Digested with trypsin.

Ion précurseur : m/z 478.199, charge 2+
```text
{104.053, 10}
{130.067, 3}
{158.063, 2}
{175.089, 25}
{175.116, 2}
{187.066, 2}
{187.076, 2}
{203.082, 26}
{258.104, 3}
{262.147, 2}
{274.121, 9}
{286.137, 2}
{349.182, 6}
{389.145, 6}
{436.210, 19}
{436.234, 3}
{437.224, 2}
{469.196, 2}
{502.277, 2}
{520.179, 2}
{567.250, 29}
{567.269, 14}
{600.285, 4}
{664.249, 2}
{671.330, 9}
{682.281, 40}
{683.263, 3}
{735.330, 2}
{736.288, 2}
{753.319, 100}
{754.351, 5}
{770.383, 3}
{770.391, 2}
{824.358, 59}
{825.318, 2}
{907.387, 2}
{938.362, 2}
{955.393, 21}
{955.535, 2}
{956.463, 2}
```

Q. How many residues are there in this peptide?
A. It has 9 residues.

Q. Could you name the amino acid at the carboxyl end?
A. R = arginine.

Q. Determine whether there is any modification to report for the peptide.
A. Modifications to report: none.

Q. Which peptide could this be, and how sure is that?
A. MAADMSSSR
Certainty: 99%
Could also be: none found

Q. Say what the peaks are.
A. y7+ = 753.32, y8+ = 824.36, y6+ = 682.28, y5+ = 567.25, b2+ = 203.08, a2+ = 175.09, precursor+ = 955.39, y4+ = 436.21, imm M = 104.05, b3+ = 274.12, y3+ = 349.18, b4+ = 389.15, int. AAD = 258.10, y1+ = 175.12, precursor-H2O++ = 469.20, y7-NH3+ = 736.29, y2+ = 262.15, b5+ = 520.18